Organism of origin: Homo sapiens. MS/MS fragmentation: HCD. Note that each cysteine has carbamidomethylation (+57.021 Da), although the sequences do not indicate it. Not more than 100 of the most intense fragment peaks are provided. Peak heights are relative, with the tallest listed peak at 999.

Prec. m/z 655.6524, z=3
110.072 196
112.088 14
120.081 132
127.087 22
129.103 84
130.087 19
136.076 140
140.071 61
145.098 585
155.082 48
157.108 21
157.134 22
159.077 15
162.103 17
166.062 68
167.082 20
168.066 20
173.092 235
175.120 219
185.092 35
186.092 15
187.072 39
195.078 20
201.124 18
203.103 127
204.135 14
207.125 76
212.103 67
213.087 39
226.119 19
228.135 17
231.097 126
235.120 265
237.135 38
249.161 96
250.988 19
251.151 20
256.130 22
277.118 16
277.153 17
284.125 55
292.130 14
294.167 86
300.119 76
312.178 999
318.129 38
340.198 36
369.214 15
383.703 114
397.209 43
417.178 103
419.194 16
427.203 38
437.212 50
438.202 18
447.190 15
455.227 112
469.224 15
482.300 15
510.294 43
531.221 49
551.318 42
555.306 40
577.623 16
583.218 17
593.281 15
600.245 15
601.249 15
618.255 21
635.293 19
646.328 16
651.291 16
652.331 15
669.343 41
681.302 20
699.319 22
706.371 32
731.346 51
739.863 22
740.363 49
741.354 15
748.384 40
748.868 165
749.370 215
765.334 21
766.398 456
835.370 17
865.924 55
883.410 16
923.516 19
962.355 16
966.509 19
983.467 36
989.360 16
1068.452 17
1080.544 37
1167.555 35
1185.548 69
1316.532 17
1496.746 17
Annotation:
| m/z | ion |
|---|---|
| 175.120 | y1 +R |
| 312.178 | y2 +H |
| 427.203 | y3 +D |
| 555.306 | y4 +K |
| 669.343 | y5 +N |
| 766.398 | y6 +P |
| 383.703 | y6(2+) |
| 966.509 | y8 +SL |
| 1080.544 | y9 +N |
| 1496.746 | y13 |
| 748.868 | y13(2+) |
| 865.924 | y15(2+) +PH |
| 577.623 | y15(3+) |
| 469.224 | b4 |
| 157.108 | y1-H2O |
| 294.167 | y2-H2O |
| 748.384 | y6-H2O |
| 749.370 | y6-NH3 |
| 739.863 | y13-H2O(2+) |
| 740.363 | y13-NH3(2+) |
| 1068.452 | b10-H2O |
| 127.087 | internal PG-CO |
| 155.082 | internal PG |
| 201.124 | internal SL |
| 207.125 | internal PH-CO |
| 212.103 | internal PN |
| 235.120 | internal PH |
| 340.198 | internal PNK |
| 417.178 | internal PGFN[Deamidated] |
| 455.227 | internal PNKD |
| 531.221 | internal PGFN[Deamidated]N |
| 618.255 | internal PGFN[Deamidated]NS |
| 651.291 | internal PHPGFN[Deamidated] |
| 110.072 | immonium H |
| 112.088 | immonium R-NH3 |
| 120.081 | immonium F |
Possible sequences:
  SFPHPGFN[Deamidated]NSLPNKDHR: leaning, 75%
  SFPHPGFNN[Deamidated]SLPNKDHR: doubtful, 25%
Same sequence; the site is what is uncertain.
Protein match: Kallikrein-11 (KLK11, Q9UBX7) | Position in protein: 124-140 | Neutral mass: 1963.935 Da